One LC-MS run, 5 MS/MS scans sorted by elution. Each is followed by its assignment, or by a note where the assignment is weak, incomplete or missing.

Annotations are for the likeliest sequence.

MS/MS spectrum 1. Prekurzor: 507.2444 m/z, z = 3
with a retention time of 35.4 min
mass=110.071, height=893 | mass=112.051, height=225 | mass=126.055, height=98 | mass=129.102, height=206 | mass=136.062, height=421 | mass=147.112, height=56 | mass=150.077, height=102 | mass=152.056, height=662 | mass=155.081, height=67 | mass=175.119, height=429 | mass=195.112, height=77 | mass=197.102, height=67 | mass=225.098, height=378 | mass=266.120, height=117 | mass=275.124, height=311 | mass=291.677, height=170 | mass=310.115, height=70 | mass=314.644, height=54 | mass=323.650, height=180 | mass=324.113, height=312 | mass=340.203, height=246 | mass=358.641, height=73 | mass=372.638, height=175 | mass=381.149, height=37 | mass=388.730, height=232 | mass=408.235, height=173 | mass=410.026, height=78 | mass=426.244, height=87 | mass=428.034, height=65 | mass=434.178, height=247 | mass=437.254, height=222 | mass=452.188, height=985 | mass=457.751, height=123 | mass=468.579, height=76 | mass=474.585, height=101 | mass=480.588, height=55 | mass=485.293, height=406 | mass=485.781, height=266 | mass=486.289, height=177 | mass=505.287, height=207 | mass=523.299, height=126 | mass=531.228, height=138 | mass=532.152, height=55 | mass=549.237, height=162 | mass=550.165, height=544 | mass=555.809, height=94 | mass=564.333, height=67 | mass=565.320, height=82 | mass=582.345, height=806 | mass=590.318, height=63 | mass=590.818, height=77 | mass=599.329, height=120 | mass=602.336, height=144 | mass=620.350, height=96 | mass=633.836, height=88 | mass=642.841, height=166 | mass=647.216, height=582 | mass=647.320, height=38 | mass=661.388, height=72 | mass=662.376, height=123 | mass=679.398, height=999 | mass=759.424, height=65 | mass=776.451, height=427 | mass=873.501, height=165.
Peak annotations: 175.119 -> y1 +R, 485.293 -> y4 +PGR, 582.345 -> y5 +P, 291.677 -> y5 2+, 679.398 -> y6 +P, 340.203 -> y6 2+, 776.451 -> y7 +P, 388.730 -> y7 2+, 873.501 -> y8 +P, 437.254 -> y8 2+, 485.781 -> y9 2+ +P, 225.098 -> b2 +HS, 550.165 -> b5 +SS[Phospho]A, 647.216 -> b6 +P, 324.113 -> b6 2+, 372.638 -> b7 2+ +P, 565.320 -> y5-NH3, 662.376 -> y6-NH3, 759.424 -> y7-NH3, 555.809 -> y11-H3PO4 2+, 599.329 -> y12-H3PO4 2+, 642.841 -> y13-H3PO4 2+, 381.149 -> b4-H3PO4, 452.188 -> b5-H3PO4, 532.152 -> b5-H2O, 549.237 -> b6-H3PO4, 275.124 -> b6-H3PO4 2+, 323.650 -> b7-H3PO4 2+, 197.102 -> a2, 474.585 -> prec-H3PO4 3+, 155.081 -> internal PG, 195.112 -> internal PP, 408.235 -> internal PPGR, 505.287 -> internal PPPGR, 602.336 -> internal PPPPGR, 110.071 -> Imm-H
Matches:
  HSSS[Phospho]APPPPPPGRR: probable, 85%
  HSS[Phospho]SAPPPPPPGRR: unlikely, 15%
The doubt is over which residue is modified.
Mass error: +1.4 ppm

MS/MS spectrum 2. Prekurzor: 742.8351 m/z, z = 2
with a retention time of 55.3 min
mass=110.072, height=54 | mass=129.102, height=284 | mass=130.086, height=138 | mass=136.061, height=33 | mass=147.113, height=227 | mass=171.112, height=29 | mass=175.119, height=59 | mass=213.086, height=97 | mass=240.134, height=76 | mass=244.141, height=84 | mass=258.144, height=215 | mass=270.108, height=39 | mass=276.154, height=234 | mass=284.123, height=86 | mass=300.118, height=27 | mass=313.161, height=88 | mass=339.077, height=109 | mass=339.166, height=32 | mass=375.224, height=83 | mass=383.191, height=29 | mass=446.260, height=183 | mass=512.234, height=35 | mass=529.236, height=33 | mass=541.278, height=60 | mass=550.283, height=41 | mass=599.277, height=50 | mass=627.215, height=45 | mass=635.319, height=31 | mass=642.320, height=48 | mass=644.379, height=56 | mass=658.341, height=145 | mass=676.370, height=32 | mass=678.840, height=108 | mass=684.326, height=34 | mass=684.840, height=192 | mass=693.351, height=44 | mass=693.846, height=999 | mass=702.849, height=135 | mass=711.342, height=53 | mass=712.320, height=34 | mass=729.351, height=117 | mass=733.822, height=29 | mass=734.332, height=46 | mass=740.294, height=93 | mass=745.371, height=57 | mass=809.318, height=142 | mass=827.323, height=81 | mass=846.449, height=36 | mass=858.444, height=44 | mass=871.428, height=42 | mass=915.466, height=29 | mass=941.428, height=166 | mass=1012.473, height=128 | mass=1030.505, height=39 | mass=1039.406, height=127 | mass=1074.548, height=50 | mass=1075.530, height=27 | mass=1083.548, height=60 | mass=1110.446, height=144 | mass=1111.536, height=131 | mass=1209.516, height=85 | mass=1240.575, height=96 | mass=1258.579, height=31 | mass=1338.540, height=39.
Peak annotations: 147.113 -> y1 +K, 276.154 -> y2 +E, 375.224 -> y3 +V, 446.260 -> y4 +A, 658.341 -> y6 +PD, 745.371 -> y7 +S, 858.444 -> y8 +L, 244.141 -> b2 +RS, 627.215 -> b5 +S[Phospho]SE, 740.294 -> b6 +L, 827.323 -> b7 +S, 1039.406 -> b9 +PD, 1110.446 -> b10 +A, 1209.516 -> b11 +V, 1338.540 -> b12 +E, 129.102 -> y1-H2O, 130.086 -> y1-NH3, 258.144 -> y2-H2O, 313.161 -> b3-H3PO4, 529.236 -> b5-H3PO4, 642.320 -> b6-H3PO4, 729.351 -> b7-H3PO4, 809.318 -> b7-H2O, 941.428 -> b9-H3PO4, 1012.473 -> b10-H3PO4, 1111.536 -> b11-H3PO4, 1240.575 -> b12-H3PO4, 693.846 -> prec-H3PO4 2+, 733.822 -> prec-H2O 2+, 734.332 -> prec-NH3 2+, 171.112 -> internal AV, 213.086 -> internal PD, 284.123 -> internal PDA, 300.118 -> internal SPD, 383.191 -> internal PDAV, 512.234 -> internal PDAVE
Matches:
  RSS[Phospho]SELSPDAVEK: probable, 85%
  RSSS[Phospho]ELSPDAVEK: unlikely, 10%
  RS[Phospho]SSELSPDAVEK: unlikely, 5%
The doubt is over which residue is modified.
Mass error: +0.1 ppm

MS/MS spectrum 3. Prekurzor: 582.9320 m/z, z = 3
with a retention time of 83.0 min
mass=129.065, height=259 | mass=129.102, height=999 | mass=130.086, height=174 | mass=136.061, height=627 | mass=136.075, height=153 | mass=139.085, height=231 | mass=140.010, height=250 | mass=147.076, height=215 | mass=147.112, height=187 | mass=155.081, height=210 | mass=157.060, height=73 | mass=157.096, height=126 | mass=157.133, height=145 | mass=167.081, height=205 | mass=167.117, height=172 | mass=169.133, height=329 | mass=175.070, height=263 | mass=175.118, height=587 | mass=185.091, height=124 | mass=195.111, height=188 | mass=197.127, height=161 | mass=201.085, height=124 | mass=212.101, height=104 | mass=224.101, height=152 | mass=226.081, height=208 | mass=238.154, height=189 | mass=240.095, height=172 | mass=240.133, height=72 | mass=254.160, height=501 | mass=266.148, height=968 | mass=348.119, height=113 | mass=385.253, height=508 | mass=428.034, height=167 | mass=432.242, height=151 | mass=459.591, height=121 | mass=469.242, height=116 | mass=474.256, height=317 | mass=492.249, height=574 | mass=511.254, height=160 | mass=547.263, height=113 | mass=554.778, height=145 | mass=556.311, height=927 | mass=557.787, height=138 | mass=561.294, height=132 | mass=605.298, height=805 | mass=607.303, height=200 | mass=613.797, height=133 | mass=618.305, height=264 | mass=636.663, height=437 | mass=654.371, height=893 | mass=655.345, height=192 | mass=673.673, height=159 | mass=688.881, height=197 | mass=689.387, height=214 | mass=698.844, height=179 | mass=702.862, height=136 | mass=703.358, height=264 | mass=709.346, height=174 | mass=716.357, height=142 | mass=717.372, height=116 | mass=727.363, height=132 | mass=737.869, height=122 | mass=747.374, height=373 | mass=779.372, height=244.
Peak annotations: 175.118 -> y1 +R, 385.253 -> y3 +PI, 554.778 -> y9 2+, 605.298 -> y10 2+ +T, 703.358 -> y12 2+ +PV, 469.242 -> y12 3+, 175.070 -> b2 +SS, 556.311 -> y10-H3PO4 2+, 654.371 -> y12-H3PO4 2+, 737.869 -> y13-H3PO4 2+, 157.060 -> b2-H2O, 147.076 -> a2
Matches:
  SSS[Phospho]PVTELASRS[Phospho]PIR: likely, 70%
  SSS[Phospho]PVTELAS[Phospho]RSPIR: unlikely, 15%
The doubt is over which residue is modified.

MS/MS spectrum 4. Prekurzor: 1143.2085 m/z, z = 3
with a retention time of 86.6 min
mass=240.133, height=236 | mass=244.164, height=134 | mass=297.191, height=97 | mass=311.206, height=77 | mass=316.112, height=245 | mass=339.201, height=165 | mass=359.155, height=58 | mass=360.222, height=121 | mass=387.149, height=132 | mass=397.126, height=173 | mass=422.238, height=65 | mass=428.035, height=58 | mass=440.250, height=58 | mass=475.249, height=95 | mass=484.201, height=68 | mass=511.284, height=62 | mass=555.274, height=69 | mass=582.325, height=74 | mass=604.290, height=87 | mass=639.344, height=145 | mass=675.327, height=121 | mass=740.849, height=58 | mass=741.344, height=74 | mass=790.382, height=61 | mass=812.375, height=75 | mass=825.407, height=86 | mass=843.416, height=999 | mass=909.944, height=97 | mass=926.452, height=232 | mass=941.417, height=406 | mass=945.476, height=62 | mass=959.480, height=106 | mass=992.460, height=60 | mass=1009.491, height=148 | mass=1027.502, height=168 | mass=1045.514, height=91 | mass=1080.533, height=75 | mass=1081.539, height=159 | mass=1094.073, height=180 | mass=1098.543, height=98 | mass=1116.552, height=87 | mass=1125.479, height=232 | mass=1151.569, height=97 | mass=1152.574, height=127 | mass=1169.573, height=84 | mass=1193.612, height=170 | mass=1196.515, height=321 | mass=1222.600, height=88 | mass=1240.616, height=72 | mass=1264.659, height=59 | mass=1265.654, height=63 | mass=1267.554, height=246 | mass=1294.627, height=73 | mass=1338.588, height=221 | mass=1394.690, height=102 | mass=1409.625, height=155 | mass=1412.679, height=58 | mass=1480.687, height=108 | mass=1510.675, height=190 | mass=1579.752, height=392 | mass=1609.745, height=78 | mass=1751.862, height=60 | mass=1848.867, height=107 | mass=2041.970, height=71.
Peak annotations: 360.222 -> y4, 475.249 -> y5 +D, 604.290 -> y6 +E, 675.327 -> y7 +A, 843.416 -> y9 +PA, 1125.479 -> y11 +TT[Phospho], 1196.515 -> y12 +A, 1267.554 -> y13 +A, 1338.588 -> y14 +A, 1409.625 -> y15 +A, 1510.675 -> y16 +T, 1609.745 -> y17 +V, 1848.867 -> y20 +PAA, 316.112 -> b3 +AED, 387.149 -> b4 +A, 484.201 -> b5 +P, 812.375 -> b8 +AKE, 941.417 -> b9 +E, 1294.627 -> b12 +PKQ, 1480.687 -> b14 +AD, 740.849 -> b14 2+, 1579.752 -> b15 +V, 790.382 -> b15 2+, 909.944 -> b18 2+ +PAA, 959.480 -> b19 2+ +V, 1045.514 -> b21 2+ +TA, 1116.552 -> b23 2+ +AA, 1412.679 -> b29 2+, 825.407 -> y9-H2O, 926.452 -> y10-H3PO4, 1027.502 -> y11-H3PO4, 1098.543 -> y12-H3PO4, 1169.573 -> y13-H3PO4, 1240.616 -> y14-H3PO4, 359.155 -> a4, 240.133 -> internal APA, 297.191 -> internal PAK, 339.201 -> internal VPAA, 440.250 -> internal PAAVT, 511.284 -> internal PAAVTA, 555.274 -> internal PAKEE, 639.344 -> internal PKQADV, 741.344 -> b14 2+ isotope
Matches:
  AEDAPAKEEPKQADVPAAVTAAAATT[Phospho]PAAEDAAAK: probable, 90%
Mass error: -4.5 ppm

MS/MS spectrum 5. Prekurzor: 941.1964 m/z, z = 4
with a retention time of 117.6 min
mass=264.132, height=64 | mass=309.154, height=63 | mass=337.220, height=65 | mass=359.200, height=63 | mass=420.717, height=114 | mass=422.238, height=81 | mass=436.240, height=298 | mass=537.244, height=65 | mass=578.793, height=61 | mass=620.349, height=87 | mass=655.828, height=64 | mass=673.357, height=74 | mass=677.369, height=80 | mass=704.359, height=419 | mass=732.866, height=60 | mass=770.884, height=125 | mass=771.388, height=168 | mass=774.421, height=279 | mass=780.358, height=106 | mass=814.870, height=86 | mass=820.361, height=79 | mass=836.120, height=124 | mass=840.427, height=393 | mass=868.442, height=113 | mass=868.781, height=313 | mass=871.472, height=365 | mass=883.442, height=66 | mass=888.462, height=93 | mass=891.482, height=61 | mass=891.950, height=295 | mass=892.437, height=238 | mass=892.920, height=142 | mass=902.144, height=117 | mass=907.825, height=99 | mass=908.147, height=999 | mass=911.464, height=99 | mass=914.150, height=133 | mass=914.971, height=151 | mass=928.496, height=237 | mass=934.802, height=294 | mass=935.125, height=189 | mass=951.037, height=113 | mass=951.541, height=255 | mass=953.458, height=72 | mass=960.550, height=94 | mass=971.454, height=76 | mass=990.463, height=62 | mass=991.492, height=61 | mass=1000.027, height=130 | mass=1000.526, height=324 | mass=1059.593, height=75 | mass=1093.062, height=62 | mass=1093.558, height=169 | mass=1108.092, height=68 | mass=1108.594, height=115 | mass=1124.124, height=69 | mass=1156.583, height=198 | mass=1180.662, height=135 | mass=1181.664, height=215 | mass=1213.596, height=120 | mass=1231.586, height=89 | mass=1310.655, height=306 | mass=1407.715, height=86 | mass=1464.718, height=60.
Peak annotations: 620.349 -> y6, 677.369 -> y7 +G, 774.421 -> y8 +P, 871.472 -> y9 +P, 436.240 -> y9 2+, 928.496 -> y10 +G, 1156.583 -> y12 +PM, 578.793 -> y12 2+, 1213.596 -> y13 +G, 1310.655 -> y14 +P, 655.828 -> y14 2+, 1407.715 -> y15 +P, 704.359 -> y15 2+, 1464.718 -> y16 +G, 732.866 -> y16 2+, 914.971 -> y20 2+, 911.464 -> y10-NH3, 891.482 -> b9-H3PO4, 971.454 -> b9-H2O, 309.154 -> internal GPPG, 422.238 -> internal PGPLG, 537.244 -> internal PPGPMG
Matches:
  EKVVS[Phospho]PPATPDNPADS[Phospho]PAPGPLGPPGPMGPPGPPGPPR: likely, 65%
  EKVVS[Phospho]PPAT[Phospho]PDNPADSPAPGPLGPPGPMGPPGPPGPPR: unlikely, 15%
  EKVVSPPAT[Phospho]PDNPADS[Phospho]PAPGPLGPPGPMGPPGPPGPPR: unlikely, 10%
The doubt is over which residue is modified.

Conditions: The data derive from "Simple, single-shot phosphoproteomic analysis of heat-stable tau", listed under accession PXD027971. Species listed for the study: Macaca mulatta and Rattus norvegicus. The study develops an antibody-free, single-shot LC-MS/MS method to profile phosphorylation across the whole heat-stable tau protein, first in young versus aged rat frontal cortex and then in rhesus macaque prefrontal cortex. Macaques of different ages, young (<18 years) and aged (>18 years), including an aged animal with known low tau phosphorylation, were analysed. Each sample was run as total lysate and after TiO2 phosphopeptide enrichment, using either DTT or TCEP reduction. Peptides were produced with trypsin as the protease. What were the spectra measured on? Q Exactive.